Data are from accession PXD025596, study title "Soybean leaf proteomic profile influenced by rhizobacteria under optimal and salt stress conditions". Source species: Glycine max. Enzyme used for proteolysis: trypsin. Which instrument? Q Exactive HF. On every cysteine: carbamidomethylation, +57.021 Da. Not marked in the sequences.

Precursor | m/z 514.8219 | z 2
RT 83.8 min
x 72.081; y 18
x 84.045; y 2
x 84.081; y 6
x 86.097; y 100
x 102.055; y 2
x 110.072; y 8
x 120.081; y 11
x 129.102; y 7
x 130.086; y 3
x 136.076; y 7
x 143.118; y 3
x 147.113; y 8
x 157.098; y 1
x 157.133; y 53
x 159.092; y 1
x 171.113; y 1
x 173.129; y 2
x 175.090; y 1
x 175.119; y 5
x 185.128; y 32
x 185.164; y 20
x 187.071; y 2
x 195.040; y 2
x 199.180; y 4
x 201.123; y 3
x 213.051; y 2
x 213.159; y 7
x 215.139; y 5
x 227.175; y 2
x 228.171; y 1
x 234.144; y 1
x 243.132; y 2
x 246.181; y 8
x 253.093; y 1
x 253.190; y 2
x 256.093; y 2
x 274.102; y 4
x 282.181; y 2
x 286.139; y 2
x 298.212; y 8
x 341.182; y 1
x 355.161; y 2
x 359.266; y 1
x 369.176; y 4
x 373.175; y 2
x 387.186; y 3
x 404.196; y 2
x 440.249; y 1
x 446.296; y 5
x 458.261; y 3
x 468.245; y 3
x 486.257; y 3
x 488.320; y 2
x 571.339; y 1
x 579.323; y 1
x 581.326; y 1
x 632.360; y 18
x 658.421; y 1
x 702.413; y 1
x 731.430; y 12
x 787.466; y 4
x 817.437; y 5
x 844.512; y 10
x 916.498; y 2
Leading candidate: AILVGESIVK
Assignment confidence: very strong
Elemental formula: C47H85N11O14
Calculated monoisotopic mass: 1027.6277 Da
Precursor mass error: +1.5 ppm
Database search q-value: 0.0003
Fragment assignments: 86.10 = imm L/I | 157.13 = a2+ | 185.13 = b2+ | 185.16 = internal LV-CO | 72.08 = imm V | 632.36 = y6+ | 731.43 = y7+ | 844.51 = y8+ | 246.18 = y2+ | 147.11 = y1+ | 298.21 = b3+ | 213.16 = internal LV | 129.10 = y1-H2O+ | 84.08 = imm K-NH3 | 446.30 = y4+ | 199.18 = internal IL-CO | 274.10 = internal GES | 130.09 = y1-NH3+ | 387.19 = internal GESI | 201.12 = internal SI | 286.14 = internal VGE | 102.06 = imm E | 227.18 = internal IL | 84.05 = imm E-H2O | 187.07 = internal GE | 256.09 = internal GES-H2O | 173.13 = internal SI-CO | 359.27 = y3+ | 228.17 = y2-H2O+ | 157.10 = internal VG